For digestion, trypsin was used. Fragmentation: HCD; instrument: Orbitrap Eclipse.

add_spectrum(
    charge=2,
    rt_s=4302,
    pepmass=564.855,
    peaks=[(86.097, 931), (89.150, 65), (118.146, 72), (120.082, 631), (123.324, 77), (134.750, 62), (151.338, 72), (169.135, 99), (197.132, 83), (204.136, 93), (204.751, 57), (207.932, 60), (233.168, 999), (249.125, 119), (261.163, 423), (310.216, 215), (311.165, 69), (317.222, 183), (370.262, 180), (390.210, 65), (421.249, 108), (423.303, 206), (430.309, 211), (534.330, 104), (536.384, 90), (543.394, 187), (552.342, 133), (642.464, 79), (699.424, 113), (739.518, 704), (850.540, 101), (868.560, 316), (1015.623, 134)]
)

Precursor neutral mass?
1127.695 Da, which is the difference m/z − 1.00728 multiplied by 2.

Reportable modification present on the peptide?
No.

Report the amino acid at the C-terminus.
Lysine (K).

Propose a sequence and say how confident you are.
1. IFEPVLLLGK - almost certain, 99%

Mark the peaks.
86.097 -> imm. L/I; 120.082 -> imm. F; 169.135 -> int. PV-CO; 197.132 -> int. PV; 204.136 -> y2+; 233.168 -> a2+; 261.163 -> b2+; 310.216 -> int. PVL; 317.222 -> y3+; 370.262 -> y7++; 390.210 -> b3+; 423.303 -> int. PVLL; 430.309 -> y4+; 536.384 -> int. PVLLL; 543.394 -> y5+; 642.464 -> y6+; 699.424 -> b6+; 739.518 -> y7+; 850.540 -> y8-H2O+; 868.560 -> y8+; 1015.623 -> y9+

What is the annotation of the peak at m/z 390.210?
m/z 390.210 is b3+: the first 3 residues (IFE), charge 1+.

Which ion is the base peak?
The identity of the m/z 233.168 peak is a2+: the first 2 residues (IF), charge 1+, minus CO.

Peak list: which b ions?
b2, b3 and b6.